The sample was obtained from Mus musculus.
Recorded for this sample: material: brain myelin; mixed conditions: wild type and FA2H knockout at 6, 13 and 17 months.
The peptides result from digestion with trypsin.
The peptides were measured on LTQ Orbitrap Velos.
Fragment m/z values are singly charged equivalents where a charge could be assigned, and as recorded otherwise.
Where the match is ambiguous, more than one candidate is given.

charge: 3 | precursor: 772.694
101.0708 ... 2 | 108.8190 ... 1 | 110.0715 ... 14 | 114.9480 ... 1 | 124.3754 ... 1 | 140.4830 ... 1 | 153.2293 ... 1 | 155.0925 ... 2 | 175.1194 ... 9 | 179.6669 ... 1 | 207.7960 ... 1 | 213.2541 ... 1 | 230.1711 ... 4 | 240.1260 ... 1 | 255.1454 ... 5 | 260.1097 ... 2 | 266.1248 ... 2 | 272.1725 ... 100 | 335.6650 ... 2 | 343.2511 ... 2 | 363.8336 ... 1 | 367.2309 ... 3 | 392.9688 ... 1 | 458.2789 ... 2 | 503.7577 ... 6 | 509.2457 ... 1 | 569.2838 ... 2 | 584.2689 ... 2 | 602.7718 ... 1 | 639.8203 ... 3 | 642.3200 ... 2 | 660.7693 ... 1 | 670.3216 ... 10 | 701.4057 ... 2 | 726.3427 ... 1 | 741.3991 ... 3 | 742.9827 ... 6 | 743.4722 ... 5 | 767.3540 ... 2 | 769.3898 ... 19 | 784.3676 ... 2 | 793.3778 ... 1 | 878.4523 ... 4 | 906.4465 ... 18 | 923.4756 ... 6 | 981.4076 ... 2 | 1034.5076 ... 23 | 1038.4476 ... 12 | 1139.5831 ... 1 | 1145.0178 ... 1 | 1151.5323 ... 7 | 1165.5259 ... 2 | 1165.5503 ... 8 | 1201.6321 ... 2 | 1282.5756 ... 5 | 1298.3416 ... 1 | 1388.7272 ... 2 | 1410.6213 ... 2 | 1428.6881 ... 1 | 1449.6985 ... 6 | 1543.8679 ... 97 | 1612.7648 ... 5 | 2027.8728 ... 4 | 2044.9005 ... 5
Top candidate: [TMT6plex]-HC[Propionamide]EVHQMIGNYMWDPR
ID confidence: confident, 99%
Molecular formula: C98[13C]4H151N28[15N]O27S3
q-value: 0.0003
Protein's organism: Mus musculus
Order not shown by the fragments: C2-E3, G9-N10, M12-D14
What each peak is: 175.1194 y1+ | 272.1725 y2+ | 1038.4476 y8+ | 1151.5323 y9+ | 1282.5756 y10+ | 1410.6213 y11+ | 367.2309 b1+ | 670.3216 b3+ | 335.6650 b3++ | 769.3898 b4+ | 906.4465 b5+ | 1034.5076 b6+ | 1165.5503 b7+ | 639.8203 b8++ | 1449.6985 b10+ | 1612.7648 b11+ | 2044.9005 b14+ | 255.1454 y2-NH3+ | 509.2457 b6-NH3++ | 2027.8728 b14-NH3+ | 642.3200 a3+ | 741.3991 a4+ | 878.4523 a5+ | 260.1097 internal QM | 266.1248 internal HQ | 101.0708 imm Q | 110.0715 imm H | 230.1711 cleaved tag